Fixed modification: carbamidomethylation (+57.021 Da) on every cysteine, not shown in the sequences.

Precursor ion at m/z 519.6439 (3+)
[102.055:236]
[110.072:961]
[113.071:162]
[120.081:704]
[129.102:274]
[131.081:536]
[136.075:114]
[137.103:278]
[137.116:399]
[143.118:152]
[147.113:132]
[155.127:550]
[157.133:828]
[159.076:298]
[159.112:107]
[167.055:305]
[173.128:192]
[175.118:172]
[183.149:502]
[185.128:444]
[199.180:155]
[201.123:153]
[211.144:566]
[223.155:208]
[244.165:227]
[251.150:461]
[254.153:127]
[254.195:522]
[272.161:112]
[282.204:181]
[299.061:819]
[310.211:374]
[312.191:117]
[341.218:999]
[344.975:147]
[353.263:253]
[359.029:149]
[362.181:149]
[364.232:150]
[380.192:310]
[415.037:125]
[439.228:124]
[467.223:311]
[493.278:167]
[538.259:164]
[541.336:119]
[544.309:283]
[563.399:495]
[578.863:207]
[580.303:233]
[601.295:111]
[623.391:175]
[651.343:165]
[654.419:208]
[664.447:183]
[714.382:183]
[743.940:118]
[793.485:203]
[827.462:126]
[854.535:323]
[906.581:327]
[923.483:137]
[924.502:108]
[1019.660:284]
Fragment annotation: y1 at 155.127, y2 at 254.195, y3 at 353.263, y5 at 563.399, y5 2+ at 282.204, y6 at 664.447, y7 at 793.485, y8 at 906.581, y9 at 1019.660, y10 2+ at 578.863, b2 at 159.076, b5 at 538.259, b6 at 651.343, y1-H2O at 137.116, a2 at 131.081, int PLV at 310.211, int TPL at 312.191, int ELH-H2O at 362.181, int LHL at 364.232, int ELH at 380.192, int SELH at 467.223, int ELHL at 493.278, Imm-E at 102.055, Imm-H at 110.072
Candidates:
1. ASELHLLETPLVVK[Label:13C(6)15N(2)]: almost certain
Elemental formula: C65[13C]6H121N15[15N]2O21
Cleavages seen: 10 of 13
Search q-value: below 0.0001
Organism: Homo sapiens
Neutral mass: 1555.910 Da

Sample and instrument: The origin of the sample is Homo sapiens. Proteins were proteolysed with trypsin. Tandem mass spectra were obtained on Q Exactive by means of HCD fragmentation.